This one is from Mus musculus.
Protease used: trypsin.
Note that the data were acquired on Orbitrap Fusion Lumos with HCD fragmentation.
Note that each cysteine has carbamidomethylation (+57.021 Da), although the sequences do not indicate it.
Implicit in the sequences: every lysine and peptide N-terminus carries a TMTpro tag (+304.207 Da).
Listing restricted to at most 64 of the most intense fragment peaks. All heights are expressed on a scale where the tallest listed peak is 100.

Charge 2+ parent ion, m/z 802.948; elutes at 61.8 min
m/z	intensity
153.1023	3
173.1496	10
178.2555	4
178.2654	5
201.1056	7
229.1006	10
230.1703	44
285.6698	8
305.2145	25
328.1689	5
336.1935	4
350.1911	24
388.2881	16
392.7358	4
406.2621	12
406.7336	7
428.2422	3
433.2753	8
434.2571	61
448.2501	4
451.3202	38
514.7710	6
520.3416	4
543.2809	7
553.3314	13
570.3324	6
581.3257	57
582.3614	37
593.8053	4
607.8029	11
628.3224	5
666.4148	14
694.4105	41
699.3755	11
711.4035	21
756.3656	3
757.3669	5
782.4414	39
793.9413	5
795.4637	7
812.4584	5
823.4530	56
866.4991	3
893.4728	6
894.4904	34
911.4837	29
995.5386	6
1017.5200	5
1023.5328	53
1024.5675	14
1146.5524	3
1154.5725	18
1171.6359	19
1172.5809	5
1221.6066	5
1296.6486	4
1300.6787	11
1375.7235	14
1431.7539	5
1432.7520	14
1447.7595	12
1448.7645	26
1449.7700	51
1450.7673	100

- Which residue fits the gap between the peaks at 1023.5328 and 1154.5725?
  A gap of 131.0397 fits methionine (M), residue mass 131.0405.

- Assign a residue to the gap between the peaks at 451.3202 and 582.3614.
  The gap equals 131.0412 and corresponds to methionine (M), which has a residue mass of 131.0405.

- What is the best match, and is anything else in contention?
  EFIEAEMK
Match confidence: very strong, 99%

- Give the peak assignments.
  - 434.2571: b1+
- 581.3257: b2+
- 823.4530: b4+
- 1023.5328: b6+
- 694.4105: b3+
- 782.4414: y4+
- 451.3202: y1+
- 582.3614: y2+
- 894.4904: b5+
- 911.4837: y5+
- 305.2145: tag ion
- 711.4035: y3+
- 1171.6359: y7+
- 1154.5725: b7+
- 1024.5675: y6+
- 666.4148: a3+
- 553.3314: a2+
- 406.2621: a1+
- 893.4728: y5-H2O+
- 995.5386: a6+
- 793.9413: parent-H2O++
- 866.4991: a5+